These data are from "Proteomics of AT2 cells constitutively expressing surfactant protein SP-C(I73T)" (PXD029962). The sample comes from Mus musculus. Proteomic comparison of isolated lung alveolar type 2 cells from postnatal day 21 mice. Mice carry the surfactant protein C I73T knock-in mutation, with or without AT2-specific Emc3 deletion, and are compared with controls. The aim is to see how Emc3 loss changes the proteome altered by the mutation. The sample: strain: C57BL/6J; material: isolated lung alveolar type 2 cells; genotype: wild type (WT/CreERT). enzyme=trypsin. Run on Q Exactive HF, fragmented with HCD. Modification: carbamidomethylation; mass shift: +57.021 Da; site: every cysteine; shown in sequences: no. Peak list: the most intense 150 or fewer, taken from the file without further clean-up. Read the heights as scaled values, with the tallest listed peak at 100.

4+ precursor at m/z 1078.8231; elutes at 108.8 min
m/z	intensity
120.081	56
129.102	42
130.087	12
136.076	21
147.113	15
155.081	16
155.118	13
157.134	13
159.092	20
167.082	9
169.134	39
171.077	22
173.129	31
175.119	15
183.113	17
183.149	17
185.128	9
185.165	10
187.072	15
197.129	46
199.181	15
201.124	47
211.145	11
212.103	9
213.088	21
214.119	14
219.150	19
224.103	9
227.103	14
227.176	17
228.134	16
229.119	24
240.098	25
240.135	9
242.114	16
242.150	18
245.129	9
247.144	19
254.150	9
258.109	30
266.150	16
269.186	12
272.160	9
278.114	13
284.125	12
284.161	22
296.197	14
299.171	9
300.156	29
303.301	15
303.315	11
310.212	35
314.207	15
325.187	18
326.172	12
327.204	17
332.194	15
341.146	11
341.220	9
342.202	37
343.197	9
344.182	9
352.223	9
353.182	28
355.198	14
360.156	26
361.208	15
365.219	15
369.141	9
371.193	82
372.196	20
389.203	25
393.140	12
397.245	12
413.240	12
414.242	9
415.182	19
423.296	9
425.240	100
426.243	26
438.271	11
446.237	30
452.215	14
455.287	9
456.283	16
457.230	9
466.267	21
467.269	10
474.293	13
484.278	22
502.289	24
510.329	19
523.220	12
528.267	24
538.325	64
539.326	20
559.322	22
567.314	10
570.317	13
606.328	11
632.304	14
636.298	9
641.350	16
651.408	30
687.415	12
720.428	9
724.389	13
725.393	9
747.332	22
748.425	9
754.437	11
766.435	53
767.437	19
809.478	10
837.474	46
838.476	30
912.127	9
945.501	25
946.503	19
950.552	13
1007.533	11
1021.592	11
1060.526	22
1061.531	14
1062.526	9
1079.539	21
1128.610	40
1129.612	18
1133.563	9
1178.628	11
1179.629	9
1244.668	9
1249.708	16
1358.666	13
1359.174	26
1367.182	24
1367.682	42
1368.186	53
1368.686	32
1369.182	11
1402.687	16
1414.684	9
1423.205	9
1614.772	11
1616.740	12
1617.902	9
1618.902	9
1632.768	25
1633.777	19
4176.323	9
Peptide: ISTSLPVLDLIDAIQPGSINYDLLKTENLDDEEKLNNAK (90%)
Modifications: none
Theoretical neutral mass: 4311.2373 Da
Precursor mass error: +6.0 ppm
Matched intensity: 46%
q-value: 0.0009
Protein: Plastin-2 (Lcp1, Q61233)
Species: Mus musculus
Order not fixed by the main ion series: I1-S2, T3-S4, P6-Q15, P16-K25, T26-E27, N28-D30, N37-A38
Fragment ions:
mz,ion
147.113,y1
332.194,y3
446.237,y4
559.322,y5
687.415,y6
945.501,y8
1060.526,y9
1402.687,y12
1632.768,y14
1367.182,y24²⁺
201.124,b2
389.203,b4
502.289,b5
129.102,y1-H2O
130.087,y1-NH3
1614.772,y14-H2O
1358.666,y24-NH3²⁺
183.113,b2-H2O
284.161,b3-H2O
371.193,b4-H2O
484.278,b5-H2O
1021.592,b10-H2O
1249.708,b12-H2O
173.129,a2
361.208,a4
474.293,a5
224.103,int. PGS-H2O
242.114,int. PGS
300.156,int. IDA
310.212,int. LPV
342.202,int. LDL
355.198,int. PGSI
393.140,int. NYD
397.245,int. SLPV
413.240,int. LIDA
423.296,int. LPVL
425.240,int. PVLD
455.287,int. LDLI
457.230,int. DLID
538.325,int. PVLDL
632.304,int. PGSINY
651.408,int. PVLDLI
136.076,imm. Y
372.196,b4-H2O+i
426.243,int. PVLD+i
539.326,int. PVLDL+i
946.503,y8+i
1061.531,y9+i
1062.526,y9+2i
1359.174,y24-NH3²⁺+i
1367.682,y24²⁺+i
1368.186,y24²⁺+2i
1368.686,y24²⁺+3i
1633.777,y14+i